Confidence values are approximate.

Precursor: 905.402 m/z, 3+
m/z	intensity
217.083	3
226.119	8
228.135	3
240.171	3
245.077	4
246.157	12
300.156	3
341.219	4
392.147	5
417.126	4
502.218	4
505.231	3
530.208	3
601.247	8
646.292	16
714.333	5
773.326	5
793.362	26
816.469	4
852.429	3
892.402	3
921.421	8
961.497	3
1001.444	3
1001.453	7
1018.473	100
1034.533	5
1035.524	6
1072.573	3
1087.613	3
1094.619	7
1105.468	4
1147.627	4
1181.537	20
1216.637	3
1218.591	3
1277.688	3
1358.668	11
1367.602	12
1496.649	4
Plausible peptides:
- DEDGLAIDFEIEGEYPQFGNNDAR (0.99)
Modifications: none; Matched intensity: 75%; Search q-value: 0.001; Order not fixed by the main ion series: D1-E2, D3-G4, D8-E10, G13-E14, G19-D22, A23-R24
Peak annotations:
217.083	3	a2
226.119	8	int. PQ
228.135	3	none
240.171	3	none
245.077	4	b2
246.157	12	y2
300.156	3	int. AID
341.219	4	none
392.147	5	int. DFE
417.126	4	b4
502.218	4	a5
505.231	3	int. IDFE
530.208	3	b5
601.247	8	b6
646.292	16	y6
714.333	5	b7
773.326	5	none
793.362	26	y7
816.469	4	none
852.429	3	none
892.402	3	none
921.421	8	y8
961.497	3	none
1001.444	3	y9-NH3
1001.453	7	none
1018.473	100	y9
1034.533	5	none
1035.524	6	none
1072.573	3	none
1087.613	3	none
1094.619	7	none
1105.468	4	b10
1147.627	4	none
1181.537	20	y10
1216.637	3	none
1218.591	3	none
1277.688	3	none
1358.668	11	none
1367.602	12	y12
1496.649	4	y13

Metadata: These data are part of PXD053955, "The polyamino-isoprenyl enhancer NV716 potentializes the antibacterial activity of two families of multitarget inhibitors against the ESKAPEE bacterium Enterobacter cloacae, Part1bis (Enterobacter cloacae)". Material from Enterobacter cloacae was analysed. The study tests whether the membrane-permeabilizing enhancer NV716 lets oxadiazolone (OX) and cyclipostin/cyclophostin (CyC) inhibitors act on Enterobacter cloacae. It identifies their protein targets by click-chemistry activity-based protein profiling. Cultures were treated with alkyne probes iBPyneOX or CyC32yne plus NV716, or DMSO plus NV716 as the control. Biotin-clicked proteins were enriched on streptavidin and compared by label-free quantification. Sample conditions: strain: ATCC 23355; material: cell lysate; extract: streptavidin enrichment of click-labelled proteins. The protease used was trypsin. Measured on Q Exactive Plus. Multiply charged fragments may be listed at their singly charged m/z, since the data were charge-deconvoluted.